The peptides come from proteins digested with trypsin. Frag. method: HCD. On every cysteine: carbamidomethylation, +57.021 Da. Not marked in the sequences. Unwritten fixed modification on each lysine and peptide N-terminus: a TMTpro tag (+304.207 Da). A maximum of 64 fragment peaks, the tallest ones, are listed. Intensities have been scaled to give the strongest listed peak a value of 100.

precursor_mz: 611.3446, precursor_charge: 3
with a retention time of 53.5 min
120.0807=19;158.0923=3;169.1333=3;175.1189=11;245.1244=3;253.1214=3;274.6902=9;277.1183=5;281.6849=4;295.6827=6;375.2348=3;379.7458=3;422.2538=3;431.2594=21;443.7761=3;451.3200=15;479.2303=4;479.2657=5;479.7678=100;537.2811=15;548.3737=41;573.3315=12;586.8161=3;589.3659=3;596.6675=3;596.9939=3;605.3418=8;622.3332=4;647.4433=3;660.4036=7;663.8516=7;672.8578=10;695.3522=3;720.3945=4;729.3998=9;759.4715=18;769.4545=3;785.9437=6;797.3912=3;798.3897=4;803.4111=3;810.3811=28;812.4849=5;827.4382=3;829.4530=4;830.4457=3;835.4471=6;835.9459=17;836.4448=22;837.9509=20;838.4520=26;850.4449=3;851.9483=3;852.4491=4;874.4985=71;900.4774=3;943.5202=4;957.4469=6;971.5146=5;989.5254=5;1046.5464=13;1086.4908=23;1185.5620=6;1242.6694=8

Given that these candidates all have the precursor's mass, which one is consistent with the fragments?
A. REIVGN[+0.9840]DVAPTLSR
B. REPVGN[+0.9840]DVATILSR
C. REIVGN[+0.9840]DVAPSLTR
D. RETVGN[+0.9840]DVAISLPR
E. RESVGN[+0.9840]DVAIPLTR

(B)
Compare the matched b and y ions: 8 for A, 19 for B, 5 for C, 4 for D and 4 for E.

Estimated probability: 0.99
Identified fragments: 158.0923 -> y1-17 | 175.1189 -> y1 | 245.1244 -> y2-17 | 295.6827 -> b2^2 | 375.2348 -> y3 | 422.2538 -> b5^2 | 479.7678 -> b6^2 | 537.2811 -> b7^2 | 573.3315 -> b2-17 | 586.8161 -> b8^2 | 589.3659 -> y5 | 605.3418 -> precursor-18^3 | 622.3332 -> b9^2 | 660.4036 -> y6 | 663.8516 -> b10-18^2 | 672.8578 -> b10^2 | 720.3945 -> b11-18^2 | 729.3998 -> b11^2 | 759.4715 -> y7 | 769.4545 -> b4-17 | 785.9437 -> b12^2 | 829.4530 -> b13^2 | 874.4985 -> y8 | 971.5146 -> y9-18 | 989.5254 -> y9 | 1046.5464 -> y10 | 1242.6694 -> y12